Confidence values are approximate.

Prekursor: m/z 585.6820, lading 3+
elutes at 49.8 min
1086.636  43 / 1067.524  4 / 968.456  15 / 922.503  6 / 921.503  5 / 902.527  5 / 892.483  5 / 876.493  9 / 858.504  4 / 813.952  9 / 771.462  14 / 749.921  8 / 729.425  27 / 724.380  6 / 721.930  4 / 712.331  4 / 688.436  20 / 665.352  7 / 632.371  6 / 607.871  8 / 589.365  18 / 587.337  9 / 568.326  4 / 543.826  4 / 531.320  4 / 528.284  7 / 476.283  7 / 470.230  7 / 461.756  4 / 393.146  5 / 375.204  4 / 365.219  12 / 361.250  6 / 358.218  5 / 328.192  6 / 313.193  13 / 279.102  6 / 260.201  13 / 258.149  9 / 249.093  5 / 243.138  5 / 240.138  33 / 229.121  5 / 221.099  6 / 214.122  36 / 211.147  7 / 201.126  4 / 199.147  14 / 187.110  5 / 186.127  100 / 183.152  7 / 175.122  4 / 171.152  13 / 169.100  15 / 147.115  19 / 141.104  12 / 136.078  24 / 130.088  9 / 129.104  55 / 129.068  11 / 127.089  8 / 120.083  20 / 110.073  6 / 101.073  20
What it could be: {"NVVVEKPIFPTAAELK": "almost certain, 99%"}
Chemical formula: C82H135N19O23; Calculated mass: 1753.9978 Da; Bond coverage: 10 of 15; Protein match: Gfo/Idh/MocA family oxidoreductase (BTBSAS_160018, A0A1D2KBP8); Observed mass: 1754.024 Da
Fragment matches:
120.083	Imm-F
129.104	y1-18
130.088	y1-17
147.115	y1
171.152	internal-VV-28
183.152	internal-PI-28
186.127	a2
199.147	internal-VV
201.126	internal-VE-28
211.147	internal-PI
214.122	b2
229.121	internal-VE
240.138	internal-EK-18
243.138	internal-EL
258.149	internal-EK
260.201	y2
313.193	b3
328.192	internal-VVE
358.218	internal-PIF
365.219	y7^2+
470.230	internal-PTAAE
531.320	y5
543.826	y10^2+
607.871	y11^2+
632.371	y6
721.930	y13^2+
729.425	y7
771.462	y14^2+
876.493	y8
1086.636	y10

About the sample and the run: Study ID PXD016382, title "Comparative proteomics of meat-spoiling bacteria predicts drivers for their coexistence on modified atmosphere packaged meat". Conditions of this sample: material: bacterial cells; medium: meat simulation medium; time: exponential growth phase. Digestion enzyme: trypsin. The fragmentation method was HCD, and the measurements were made on Q Exactive HF-X.